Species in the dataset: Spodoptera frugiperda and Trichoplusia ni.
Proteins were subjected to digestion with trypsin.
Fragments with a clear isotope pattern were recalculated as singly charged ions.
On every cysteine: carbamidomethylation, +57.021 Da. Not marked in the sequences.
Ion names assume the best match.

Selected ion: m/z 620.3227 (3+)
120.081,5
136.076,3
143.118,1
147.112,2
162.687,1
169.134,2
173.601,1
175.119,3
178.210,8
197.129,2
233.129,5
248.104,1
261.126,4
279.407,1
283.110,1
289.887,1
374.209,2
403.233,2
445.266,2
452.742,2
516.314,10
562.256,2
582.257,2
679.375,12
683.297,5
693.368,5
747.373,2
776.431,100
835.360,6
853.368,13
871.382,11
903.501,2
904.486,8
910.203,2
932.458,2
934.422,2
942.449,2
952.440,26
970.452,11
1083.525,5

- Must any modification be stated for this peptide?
  No, none.

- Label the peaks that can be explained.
  y6 (776.431), b9-H2O (952.440), b8-H2O (853.368), y5 (679.375), b8 (871.382), b9 (970.452), y4 (516.314), b10 (1083.525), b6 (683.297), imm Y (136.076), y1 (175.119), y3 (403.233), b5 (582.257), a9 (942.449), internal IPY (374.209), y7++ (445.266)

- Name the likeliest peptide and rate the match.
  SDELHTSTVIPYLVER
Chance of being right: 99%
Other candidates: none close